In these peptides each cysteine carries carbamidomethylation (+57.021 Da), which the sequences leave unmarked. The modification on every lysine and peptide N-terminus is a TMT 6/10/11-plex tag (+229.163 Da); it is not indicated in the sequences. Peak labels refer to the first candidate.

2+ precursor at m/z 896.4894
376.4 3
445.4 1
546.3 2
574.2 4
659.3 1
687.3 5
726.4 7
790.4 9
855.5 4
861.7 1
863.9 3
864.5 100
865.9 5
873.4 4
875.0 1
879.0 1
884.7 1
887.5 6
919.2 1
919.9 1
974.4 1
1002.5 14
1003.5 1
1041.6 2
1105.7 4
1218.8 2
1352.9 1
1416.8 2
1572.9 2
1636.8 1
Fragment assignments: 376.4 y1 | 790.4 y5 | 1105.7 y7 | 574.2 b3 | 687.3 b4 | 873.4 b5 | 1002.5 b6 | 1416.8 b10 | 855.5 b5-18 | 887.5 prec-18^2 | 1003.5 b6 13C
Putative IDs:
  SQEIWEPM[+15.9949]AVK	99%
Elemental formula: C75[13C]8H132N16[15N]2O23S | Calculated monoisotopic mass: 1790.9643 Da | Precursor mass error: -0.0 ppm | Bond coverage: 5 of 10 | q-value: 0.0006 | Protein match: T-complex protein 1 subunit gamma (PAPYR_254, A0ABQ8UV95) | Position in protein: 507-517 | Taxon: Paratrimastix pyriformis | Measured neutral mass: 1790.964 Da | Stretches of unproven order: S1-E3, P7-V10

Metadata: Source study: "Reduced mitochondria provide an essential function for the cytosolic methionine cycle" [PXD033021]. Source organism: Paratrimastix pyriformis. Conditions of this sample: material: cells; tmt channels: differential centrifugation subcellular fractions (LOPIT). Proteins were subjected to digestion with trypsin. Run on Orbitrap Fusion, fragmented with CID. Fragments were measured at unit resolution, so match them within 0.5 m/z.